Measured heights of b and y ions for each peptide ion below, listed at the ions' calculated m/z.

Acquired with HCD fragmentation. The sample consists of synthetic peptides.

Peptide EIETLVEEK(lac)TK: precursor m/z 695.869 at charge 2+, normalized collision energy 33
- 1148.604 [43] (y9)
- 1019.562 [39] (y8)
- 918.514 [38] (y7)
- 805.430 [100] (y6)
- 706.362 [64] (y5)
- 577.319 [24] (y4)
- 473.224 [7] (b4)
- 448.277 [25] (y3)
- 372.177 [7] (b3)
- 248.160 [10] (y2)
- 243.134 [29] (b2)
- 147.113 [20] (y1)

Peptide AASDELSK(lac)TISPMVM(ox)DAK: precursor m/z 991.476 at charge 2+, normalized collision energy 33
- 1395.686 [27] (y12)
- 1308.654 [12] (y11)
- 1108.538 [57] (y10)
- 1007.490 [40] (y9)
- 975.463 [64] (b9)
- 894.406 [84] (y8)
- 807.374 [100] (y7)
- 710.321 [7] (y6)
- 674.299 [12] (b7)
- 587.267 [15] (b6)
- 579.281 [24] (y5)
- 480.212 [48] (y4)
- 474.183 [34] (b5)
- 345.140 [21] (b4)
- 333.177 [16] (y3)
- 230.114 [7] (b3)
- 218.150 [20] (y2)
- 147.113 [20] (y1)
- 143.081 [23] (b2)

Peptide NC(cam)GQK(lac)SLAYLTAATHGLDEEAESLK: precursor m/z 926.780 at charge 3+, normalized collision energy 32
- 1918.939 [1] (y18)
- 1847.902 [1] (y17)
- 1684.839 [15] (y16)
- 1571.755 [18] (y15)
- 1470.707 [11] (y14)
- 1399.670 [19] (y13)
- 1328.633 [18] (y12)
- 1252.629 [25] (y23^2+)
- 1227.585 [19] (y11)
- 1224.119 [5] (y22^2+)
- 1160.089 [35] (y21^2+)
- 1090.526 [37] (y10)
- 1060.031 [71] (y20^2+)
- 1033.505 [7] (y9)
- 1016.515 [12] (y19^2+)
- 959.973 [38] (y18^2+)
- 931.430 [3] (b8)
- 924.455 [38] (y17^2+)
- 920.421 [11] (y8)
- 873.417 [1] (b16^2+)
- 860.393 [7] (b7)
- 842.923 [19] (y16^2+)
- 805.394 [18] (y7)
- 786.381 [24] (y15^2+)
- 735.857 [3] (y14^2+)
- 700.339 [8] (y13^2+)
- 676.351 [11] (y6)
- 664.820 [4] (y12^2+)
- 614.296 [11] (y11^2+)
- 547.750 [1] (b9^2+)
- 547.309 [14] (y5)
- 517.256 [1] (y9^2+)
- 476.271 [6] (y4)
- 430.700 [1] (b7^2+)
- 347.229 [29] (y3)
- 332.102 [100] (b3)
- 330.642 [1] (b5^2+)
- 275.081 [7] (b2)
- 260.197 [12] (y2)
- 147.113 [28] (y1)

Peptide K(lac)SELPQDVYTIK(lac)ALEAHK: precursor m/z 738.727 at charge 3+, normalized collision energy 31
- 1684.891 [4] (y14)
- 1546.800 [3] (b12)
- 1459.779 [23] (y12)
- 1346.684 [4] (b11)
- 1344.752 [10] (y11)
- 1245.684 [61] (y10)
- 1233.600 [3] (b10)
- 1132.552 [2] (b9)
- 1082.620 [93] (y9)
- 1034.533 [5] (b17^2+)
- 981.573 [51] (y8)
- 969.489 [40] (b8)
- 964.012 [1] (y16^2+)
- 899.491 [37] (y15^2+)
- 870.420 [68] (b7)
- 868.489 [90] (y7)
- 842.949 [100] (y14^2+)
- 755.393 [9] (b6)
- 668.373 [87] (y6)
- 627.335 [7] (b5)
- 597.336 [15] (y5)
- 541.814 [11] (y9^2+)
- 530.282 [75] (b4)
- 491.290 [14] (y8^2+)
- 485.248 [31] (b8^2+)
- 484.251 [38] (y4)
- 435.714 [7] (b7^2+)
- 434.748 [11] (y7^2+)
- 417.198 [81] (b3)
- 378.200 [7] (b6^2+)
- 355.209 [28] (y3)
- 288.155 [90] (b2)
- 284.172 [32] (y2)
- 209.103 [9] (b3^2+)
- 147.113 [36] (y1)

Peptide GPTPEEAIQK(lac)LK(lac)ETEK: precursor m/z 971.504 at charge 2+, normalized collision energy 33
- 1787.927 [10] (y14)
- 1686.880 [63] (y13)
- 1589.827 [20] (y12)
- 1460.784 [55] (y11)
- 1331.742 [73] (y10)
- 1260.705 [59] (y9)
- 1147.620 [100] (y8)
- 1019.562 [67] (y7)
- 843.943 [59] (y13^2+)
- 819.446 [72] (y6)
- 706.362 [88] (y5)
- 506.246 [43] (y4)
- 482.225 [11] (b5)
- 377.203 [38] (y3)
- 256.129 [32] (b3)
- 155.081 [48] (b2)
- 147.113 [23] (y1)

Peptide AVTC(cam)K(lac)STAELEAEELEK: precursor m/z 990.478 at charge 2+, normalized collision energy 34
- 1548.764 [27] (y13)
- 1348.648 [100] (y12)
- 1261.616 [48] (y11)
- 1160.568 [52] (y10)
- 1089.531 [38] (y9)
- 960.488 [43] (y8)
- 847.404 [38] (y7)
- 718.362 [43] (y6)
- 647.325 [37] (y5)
- 518.282 [33] (y4)
- 389.239 [24] (y3)
- 276.155 [18] (y2)
- 272.160 [34] (b3)
- 171.113 [58] (b2)
- 147.113 [38] (y1)

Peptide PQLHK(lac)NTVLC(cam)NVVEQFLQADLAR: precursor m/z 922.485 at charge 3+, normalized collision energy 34
- 1832.932 [5] (b15)
- 1502.796 [11] (y13)
- 1388.753 [11] (y12)
- 1289.685 [96] (y11)
- 1204.107 [4] (b20^2+)
- 1190.616 [100] (y10)
- 1103.621 [50] (b9)
- 1061.574 [60] (y9)
- 990.537 [44] (b8)
- 933.515 [63] (y8)
- 891.468 [22] (b7)
- 790.421 [22] (b6)
- 786.447 [66] (y7)
- 676.378 [17] (b5)
- 673.363 [56] (y6)
- 552.314 [9] (b9^2+)
- 545.304 [34] (y5)
- 495.772 [26] (b8^2+)
- 476.262 [5] (b4)
- 474.267 [21] (y4)
- 446.238 [38] (b7^2+)
- 395.714 [8] (b6^2+)
- 359.240 [53] (y3)
- 339.203 [12] (b3)
- 246.156 [12] (y2)
- 226.119 [14] (b2)
- 175.119 [38] (y1)

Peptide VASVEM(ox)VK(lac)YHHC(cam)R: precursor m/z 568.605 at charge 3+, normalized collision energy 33
- 633.291 [35] (b6)
- 258.145 [44] (b3)
- 175.119 [61] (y1)
- 171.113 [100] (b2)

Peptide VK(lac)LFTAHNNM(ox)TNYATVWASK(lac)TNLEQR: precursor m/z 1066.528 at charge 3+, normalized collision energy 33
- 1575.812 [16] (y13)
- 1504.775 [22] (y12)
- 1459.700 [13] (b12)
- 1403.728 [25] (y11)
- 1304.659 [100] (y10)
- 1244.609 [12] (b10)
- 1118.580 [89] (y9)
- 1076.020 [11] (b18^2+)
- 1047.543 [81] (y8)
- 960.511 [17] (y7)
- 811.885 [35] (b13^2+)
- 760.395 [61] (y6)
- 730.354 [12] (b12^2+)
- 659.347 [16] (y5)
- 413.276 [19] (b3)
- 303.178 [32] (y2)
- 300.192 [47] (b2)
- 175.119 [27] (y1)

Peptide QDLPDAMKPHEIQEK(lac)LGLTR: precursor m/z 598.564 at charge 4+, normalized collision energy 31
- 1632.769 [1] (b14)
- 1492.812 [1] (y12)
- 1375.667 [1] (b12)
- 1258.700 [1] (y10)
- 1129.658 [1] (y9)
- 1016.573 [3] (y8)
- 973.488 [1] (b16^2+)
- 916.946 [2] (b15^2+)
- 911.996 [2] (y15^2+)
- 899.429 [1] (b8)
- 888.515 [9] (y7)
- 816.888 [12] (b14^2+)
- 810.957 [1] (y13^2+)
- 771.334 [1] (b7)
- 759.472 [15] (y6)
- 752.367 [3] (b13^2+)
- 746.910 [9] (y12^2+)
- 698.383 [3] (y11^2+)
- 640.294 [3] (b6)
- 569.257 [1] (b5)
- 559.356 [65] (y5)
- 508.790 [1] (y8^2+)
- 459.227 [3] (b12^3+)
- 454.230 [1] (b4)
- 446.272 [100] (y4)
- 444.761 [2] (y7^2+)
- 420.238 [1] (y10^3+)
- 389.251 [12] (y3)
- 380.240 [6] (y6^2+)
- 377.224 [1] (y9^3+)
- 357.177 [12] (b3)
- 280.182 [2] (y5^2+)
- 276.167 [8] (y2)
- 244.093 [15] (b2)
- 175.119 [24] (y1)

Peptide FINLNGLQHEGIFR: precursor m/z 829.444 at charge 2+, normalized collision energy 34
- 1397.728 [51] (y12)
- 1283.686 [33] (y11)
- 1223.617 [4] (b11)
- 1170.601 [100] (y10)
- 1166.595 [2] (b10)
- 1056.558 [82] (y9)
- 999.537 [22] (y8)
- 886.453 [49] (y7)
- 758.394 [64] (y6)
- 755.910 [3] (y13^2+)
- 699.368 [17] (y12^2+)
- 659.351 [2] (b6)
- 642.346 [8] (y11^2+)
- 621.336 [32] (y5)
- 602.330 [2] (b5)
- 585.804 [12] (y10^2+)
- 528.783 [4] (y9^2+)
- 500.272 [2] (y8^2+)
- 492.293 [56] (y4)
- 488.287 [4] (b4)
- 435.271 [6] (y3)
- 375.203 [83] (b3)
- 322.187 [25] (y2)
- 261.160 [59] (b2)
- 175.119 [44] (y1)